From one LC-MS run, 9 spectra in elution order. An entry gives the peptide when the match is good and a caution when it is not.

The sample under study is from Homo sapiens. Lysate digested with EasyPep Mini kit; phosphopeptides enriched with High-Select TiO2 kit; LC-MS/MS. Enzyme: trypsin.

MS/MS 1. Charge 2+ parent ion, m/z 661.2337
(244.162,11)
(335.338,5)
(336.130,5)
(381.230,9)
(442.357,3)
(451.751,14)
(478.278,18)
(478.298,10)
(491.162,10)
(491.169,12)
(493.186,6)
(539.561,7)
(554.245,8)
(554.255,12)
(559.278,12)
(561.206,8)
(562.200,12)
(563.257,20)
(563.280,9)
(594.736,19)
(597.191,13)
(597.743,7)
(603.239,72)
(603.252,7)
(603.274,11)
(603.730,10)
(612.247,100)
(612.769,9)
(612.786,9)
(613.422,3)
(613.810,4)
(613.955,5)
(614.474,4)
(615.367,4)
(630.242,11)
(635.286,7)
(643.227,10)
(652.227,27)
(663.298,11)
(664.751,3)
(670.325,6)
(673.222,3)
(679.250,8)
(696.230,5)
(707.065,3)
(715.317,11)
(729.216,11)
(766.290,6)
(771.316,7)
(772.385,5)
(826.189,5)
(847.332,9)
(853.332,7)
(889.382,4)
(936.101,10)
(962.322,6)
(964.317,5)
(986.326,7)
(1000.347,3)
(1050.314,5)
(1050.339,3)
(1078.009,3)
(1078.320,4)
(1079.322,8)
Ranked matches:
1) [Gln->pyro-Glu]-QSHS[Phospho]SSS[Phospho]PHPK (confidence 45%)
2) [Gln->pyro-Glu]-QSHS[Phospho]S[Phospho]SSPHPK (confidence 15%)
3) [Gln->pyro-Glu]-QSHSS[Phospho]SS[Phospho]PHPK (confidence 15%)
4) [Gln->pyro-Glu]-QSHSSS[Phospho]S[Phospho]PHPK (confidence 10%)
5) none of these (confidence 15%)
Labelled peaks (top candidate):
- y2, 244.16
- b3, 336.13
- y3, 381.23
- y4, 478.28
- y9^2, 562.20
- parent-H3PO4^2, 612.25
- parent-H2O^2, 652.23
- b7-H2O, 826.19
- y8, 986.33
- a9, 1050.31
- b9, 1078.32

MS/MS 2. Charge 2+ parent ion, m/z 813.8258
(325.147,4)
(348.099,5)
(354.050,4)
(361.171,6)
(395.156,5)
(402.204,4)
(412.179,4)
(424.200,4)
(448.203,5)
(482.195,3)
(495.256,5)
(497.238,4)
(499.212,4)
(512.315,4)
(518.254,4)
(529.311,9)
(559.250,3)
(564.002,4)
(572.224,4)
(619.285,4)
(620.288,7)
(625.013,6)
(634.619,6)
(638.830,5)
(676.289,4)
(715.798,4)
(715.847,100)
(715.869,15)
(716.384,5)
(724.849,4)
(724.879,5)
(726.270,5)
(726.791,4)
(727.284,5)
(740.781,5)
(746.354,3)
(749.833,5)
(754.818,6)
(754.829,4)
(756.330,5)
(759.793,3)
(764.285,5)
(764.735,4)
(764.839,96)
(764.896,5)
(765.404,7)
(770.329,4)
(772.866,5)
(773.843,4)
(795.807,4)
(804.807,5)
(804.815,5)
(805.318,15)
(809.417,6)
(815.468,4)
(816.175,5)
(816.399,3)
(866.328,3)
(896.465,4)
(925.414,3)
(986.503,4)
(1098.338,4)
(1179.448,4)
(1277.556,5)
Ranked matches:
1) SSSVSSS[Phospho]AASS[Phospho]PERK (confidence 35%)
2) SSSVSS[Phospho]SAASS[Phospho]PERK (confidence 30%)
3) SSSVSSS[Phospho]AAS[Phospho]SPERK (confidence 10%)
4) SSSVSS[Phospho]SAAS[Phospho]SPERK (confidence 10%)
5) none of these (confidence 15%)
Labelled peaks (top candidate):
- b4, 361.17
- b5, 448.20
- y4, 529.31
- y13^2, 726.79
- b14^2, 740.78
- parent-H3PO4^2, 764.84
- parent-H2O^2, 804.82
- parent-NH3^2, 805.32
- y8, 925.41
- b11, 1098.34
- y10, 1179.45

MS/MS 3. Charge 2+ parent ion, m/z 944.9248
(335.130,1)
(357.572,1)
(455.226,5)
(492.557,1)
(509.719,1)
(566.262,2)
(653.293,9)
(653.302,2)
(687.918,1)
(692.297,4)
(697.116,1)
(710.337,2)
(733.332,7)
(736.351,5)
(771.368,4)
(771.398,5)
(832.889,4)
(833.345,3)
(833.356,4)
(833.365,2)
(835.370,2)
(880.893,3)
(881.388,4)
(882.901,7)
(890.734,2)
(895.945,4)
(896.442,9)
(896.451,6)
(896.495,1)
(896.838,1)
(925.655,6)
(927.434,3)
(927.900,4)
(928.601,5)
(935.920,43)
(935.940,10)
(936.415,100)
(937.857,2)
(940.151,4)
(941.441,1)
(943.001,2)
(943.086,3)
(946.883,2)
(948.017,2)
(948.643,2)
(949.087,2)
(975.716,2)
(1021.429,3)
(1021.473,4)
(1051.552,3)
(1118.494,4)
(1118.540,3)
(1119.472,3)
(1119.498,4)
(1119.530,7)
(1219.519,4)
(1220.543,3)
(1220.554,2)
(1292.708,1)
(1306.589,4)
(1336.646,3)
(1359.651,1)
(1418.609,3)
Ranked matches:
1) QPASAQSTPSTTPHSS[Phospho]PK (confidence 45%)
2) QPASAQSTPSTT[Phospho]PHSSPK (confidence 25%)
3) QPASAQSTPSTTPHS[Phospho]SPK (confidence 15%)
Labelled peaks (top candidate):
- b5, 455.23
- b6-NH3, 566.26
- b7-NH3, 653.29
- b8, 771.37
- y7, 833.36
- y17^2, 880.89
- y17^2 iso1, 881.39
- parent-H3PO4^2, 895.95
- parent-H3PO4^2 iso1, 896.45
- parent-H2O^2, 935.92
- parent-NH3^2, 936.42
- y9, 1021.43
- y10, 1118.49
- y10 iso1, 1119.50
- y11, 1219.52
- y12, 1306.59
- y13-H3PO4, 1336.65

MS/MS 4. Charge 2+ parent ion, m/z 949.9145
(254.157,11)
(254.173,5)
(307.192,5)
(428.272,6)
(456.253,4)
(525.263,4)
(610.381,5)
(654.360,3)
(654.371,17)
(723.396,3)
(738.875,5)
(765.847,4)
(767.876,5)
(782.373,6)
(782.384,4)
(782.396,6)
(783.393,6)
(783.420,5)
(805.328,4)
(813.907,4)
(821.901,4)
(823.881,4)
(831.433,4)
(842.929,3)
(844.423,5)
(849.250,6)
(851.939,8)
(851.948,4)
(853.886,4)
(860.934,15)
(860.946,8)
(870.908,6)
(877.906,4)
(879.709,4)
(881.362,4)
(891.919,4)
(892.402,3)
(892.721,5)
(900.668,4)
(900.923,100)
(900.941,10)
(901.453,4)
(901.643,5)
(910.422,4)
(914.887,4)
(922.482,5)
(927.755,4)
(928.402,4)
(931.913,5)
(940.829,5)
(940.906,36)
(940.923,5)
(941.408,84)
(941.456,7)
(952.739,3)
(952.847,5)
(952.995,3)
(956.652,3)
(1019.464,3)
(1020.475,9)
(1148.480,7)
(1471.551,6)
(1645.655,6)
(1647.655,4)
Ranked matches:
1) RPAEATSS[Phospho]PTS[Phospho]PERPR (confidence 60%)
2) RPAEATS[Phospho]SPTS[Phospho]PERPR (confidence 15%)
3) RPAEAT[Phospho]SSPTS[Phospho]PERPR (confidence 5%)
4) none of these (confidence 20%)
Labelled peaks (top candidate):
- b2, 254.16
- b3-H2O, 307.19
- y3, 428.27
- y5, 654.37
- y6-H3PO4, 723.40
- b8-H3PO4, 782.38
- b14-H2O^2, 805.33
- parent-H3PO4^2, 900.92
- parent-H2O^2, 940.91
- parent-NH3^2, 941.41
- y8, 1019.46
- b13, 1471.55
- y14, 1645.66

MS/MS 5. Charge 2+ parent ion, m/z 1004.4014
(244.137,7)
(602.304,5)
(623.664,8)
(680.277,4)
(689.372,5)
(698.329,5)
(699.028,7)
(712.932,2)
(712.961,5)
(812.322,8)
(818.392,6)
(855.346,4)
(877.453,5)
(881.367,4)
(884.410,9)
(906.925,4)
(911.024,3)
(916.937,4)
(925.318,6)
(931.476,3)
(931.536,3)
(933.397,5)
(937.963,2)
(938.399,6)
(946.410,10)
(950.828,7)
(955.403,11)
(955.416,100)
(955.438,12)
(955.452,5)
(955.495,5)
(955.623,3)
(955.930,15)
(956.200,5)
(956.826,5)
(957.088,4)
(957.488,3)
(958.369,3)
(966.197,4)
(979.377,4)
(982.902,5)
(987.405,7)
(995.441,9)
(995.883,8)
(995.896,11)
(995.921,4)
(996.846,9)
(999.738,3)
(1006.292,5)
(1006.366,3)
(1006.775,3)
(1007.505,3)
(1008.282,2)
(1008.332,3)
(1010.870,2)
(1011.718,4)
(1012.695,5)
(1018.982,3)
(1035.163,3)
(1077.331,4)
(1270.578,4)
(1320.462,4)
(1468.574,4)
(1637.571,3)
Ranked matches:
1) S[Phospho]RPTSEGS[Phospho]DIESTEPQK (confidence 15%)
2) SRPTS[Phospho]EGS[Phospho]DIESTEPQK (confidence 15%)
3) S[Phospho]RPTS[Phospho]EGSDIESTEPQK (confidence 15%)
4) none of these (confidence 55%)
Labelled peaks (top candidate):
- y5, 602.30
- y7, 818.39
- y8, 931.48
- parent-H3PO4^2, 955.42
- parent-NH3^2, 995.88
- b9, 1077.33
- y13-H2O, 1468.57

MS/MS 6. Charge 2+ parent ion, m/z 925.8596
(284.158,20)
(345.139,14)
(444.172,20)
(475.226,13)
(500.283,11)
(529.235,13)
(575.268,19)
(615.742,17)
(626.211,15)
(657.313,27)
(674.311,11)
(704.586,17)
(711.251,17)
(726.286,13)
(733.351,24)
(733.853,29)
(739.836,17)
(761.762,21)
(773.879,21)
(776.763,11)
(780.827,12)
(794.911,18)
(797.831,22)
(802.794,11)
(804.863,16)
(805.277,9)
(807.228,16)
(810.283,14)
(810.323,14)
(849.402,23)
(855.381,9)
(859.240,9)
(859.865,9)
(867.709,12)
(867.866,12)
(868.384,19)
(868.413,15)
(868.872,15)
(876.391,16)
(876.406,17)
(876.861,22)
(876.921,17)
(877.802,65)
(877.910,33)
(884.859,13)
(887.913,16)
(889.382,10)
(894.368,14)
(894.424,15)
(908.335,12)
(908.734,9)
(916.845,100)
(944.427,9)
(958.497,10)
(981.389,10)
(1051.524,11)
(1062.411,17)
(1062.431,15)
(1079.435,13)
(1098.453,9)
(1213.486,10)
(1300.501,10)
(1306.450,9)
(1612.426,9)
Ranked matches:
1) QLSESESS[Phospho]LEM[Oxidation]DDER (confidence 45%)
2) QLSESES[Phospho]SLEM[Oxidation]DDER (confidence 40%)
Labelled peaks (top candidate):
- b6, 674.31
- y12^2, 761.76
- y13^2, 805.28
- y6, 810.28
- parent-H3PO4^2, 876.86
- parent-H2O^2, 916.85
- y9-H3PO4, 1079.44
- y10, 1306.45

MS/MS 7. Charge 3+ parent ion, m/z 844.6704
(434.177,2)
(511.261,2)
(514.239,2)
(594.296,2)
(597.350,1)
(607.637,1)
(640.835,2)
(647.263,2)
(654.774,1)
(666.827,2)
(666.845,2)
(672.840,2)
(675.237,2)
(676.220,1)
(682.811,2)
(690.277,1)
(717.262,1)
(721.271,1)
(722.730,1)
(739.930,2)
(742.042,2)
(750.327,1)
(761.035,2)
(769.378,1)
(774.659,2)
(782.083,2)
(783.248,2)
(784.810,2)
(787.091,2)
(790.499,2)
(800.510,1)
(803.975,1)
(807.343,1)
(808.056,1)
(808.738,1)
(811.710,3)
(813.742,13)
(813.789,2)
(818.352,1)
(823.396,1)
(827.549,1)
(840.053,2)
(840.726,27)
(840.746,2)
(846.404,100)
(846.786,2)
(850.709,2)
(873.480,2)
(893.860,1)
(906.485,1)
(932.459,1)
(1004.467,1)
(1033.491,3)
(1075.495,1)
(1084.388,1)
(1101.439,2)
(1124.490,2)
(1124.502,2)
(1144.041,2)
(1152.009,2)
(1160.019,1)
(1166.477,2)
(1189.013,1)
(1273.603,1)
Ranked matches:
1) MAETVDTSEMVNGATEQRTS[Phospho]S[Phospho]K (confidence 15%)
2) MAETVDTSEMVNGAT[Phospho]EQRTSS[Phospho]K (confidence 5%)
3) MAETVDTSEMVNGATEQRT[Phospho]SS[Phospho]K (confidence 5%)
4) MAETVDTSEMVNGAT[Phospho]EQRTS[Phospho]SK (confidence 5%)
5) none of these (confidence 70%)
Labelled peaks (top candidate):
- b5-H2O, 514.24
- b6, 647.26
- y13^2, 784.81
- b20-NH3^2, 1101.44
- y21-H3PO4^2, 1152.01

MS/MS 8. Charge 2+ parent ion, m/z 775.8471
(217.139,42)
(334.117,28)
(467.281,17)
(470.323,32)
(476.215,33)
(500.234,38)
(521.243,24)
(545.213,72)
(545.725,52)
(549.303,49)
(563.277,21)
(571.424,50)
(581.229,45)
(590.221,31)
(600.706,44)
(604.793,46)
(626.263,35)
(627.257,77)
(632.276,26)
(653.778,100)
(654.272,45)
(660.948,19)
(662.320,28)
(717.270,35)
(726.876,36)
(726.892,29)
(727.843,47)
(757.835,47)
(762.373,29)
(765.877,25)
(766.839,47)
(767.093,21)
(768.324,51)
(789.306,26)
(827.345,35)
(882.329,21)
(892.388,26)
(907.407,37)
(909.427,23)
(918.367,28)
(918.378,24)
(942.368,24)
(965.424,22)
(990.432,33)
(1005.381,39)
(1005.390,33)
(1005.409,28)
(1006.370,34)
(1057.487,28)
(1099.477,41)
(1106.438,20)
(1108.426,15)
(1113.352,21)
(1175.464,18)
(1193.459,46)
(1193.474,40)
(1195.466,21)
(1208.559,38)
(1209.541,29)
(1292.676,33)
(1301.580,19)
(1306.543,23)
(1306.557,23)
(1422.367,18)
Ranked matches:
1) LMLSTSEYSQS[Phospho]PK (confidence 85%)
2) LMLSTSEYS[Phospho]QSPK (confidence 10%)
Bonds covered: 7 of 12
Labelled peaks (top candidate):
- a2, 217.14
- y9-NH3^2, 545.21
- y11-H3PO4^2, 604.79
- y5, 626.26
- y11^2, 653.78
- b7, 762.37
- parent-H2O^2, 766.84
- y6, 789.31
- b8-H2O, 907.41
- y7, 918.37
- y8, 1005.39
- y9, 1106.44
- y10-H2O, 1175.46
- y10, 1193.47
- y11-H3PO4, 1208.56
- b11-H3PO4, 1209.54
- y11, 1306.56

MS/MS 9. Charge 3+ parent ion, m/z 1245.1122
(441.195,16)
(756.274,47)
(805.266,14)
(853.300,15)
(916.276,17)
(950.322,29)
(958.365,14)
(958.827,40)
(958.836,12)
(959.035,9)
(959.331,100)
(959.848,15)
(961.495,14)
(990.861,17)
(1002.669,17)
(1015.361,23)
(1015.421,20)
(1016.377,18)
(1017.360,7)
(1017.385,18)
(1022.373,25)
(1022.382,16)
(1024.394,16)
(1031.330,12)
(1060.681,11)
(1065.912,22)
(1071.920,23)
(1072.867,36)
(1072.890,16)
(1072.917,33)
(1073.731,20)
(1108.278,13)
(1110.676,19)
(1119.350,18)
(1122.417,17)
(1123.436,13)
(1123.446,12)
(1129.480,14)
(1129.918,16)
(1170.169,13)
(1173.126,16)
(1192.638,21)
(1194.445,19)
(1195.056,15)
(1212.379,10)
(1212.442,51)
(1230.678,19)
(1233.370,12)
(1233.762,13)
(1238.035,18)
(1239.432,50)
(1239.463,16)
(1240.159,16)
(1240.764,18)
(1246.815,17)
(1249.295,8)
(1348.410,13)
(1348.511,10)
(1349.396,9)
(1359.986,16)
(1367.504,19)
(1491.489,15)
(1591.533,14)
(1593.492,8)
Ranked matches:
1) FSEMM[Oxidation]NNM[Oxidation]GGDEDVDLPEVDGADDDSQDS[Phospho]DDEK (confidence 30%)
2) FSEM[Oxidation]MNNM[Oxidation]GGDEDVDLPEVDGADDDSQDS[Phospho]DDEK (confidence 25%)
3) FSEM[Oxidation]M[Oxidation]NNMGGDEDVDLPEVDGADDDSQDS[Phospho]DDEK (confidence 15%)
4) FSEM[Oxidation]MNNM[Oxidation]GGDEDVDLPEVDGADDDS[Phospho]QDSDDEK (confidence 15%)
Labelled peaks (top candidate):
- int(PEVD), 441.20
- b6, 756.27
- b7-NH3, 853.30
- y7, 916.28
- y17-NH3^2, 950.32
- y17^2, 958.83
- y18^2, 1015.36
- b8, 1017.36
- y19^2, 1072.89
- y20^2, 1122.42
- parent-H3PO4^3, 1212.44
- y10, 1233.37
- parent-NH3^3, 1239.43
- y11, 1348.41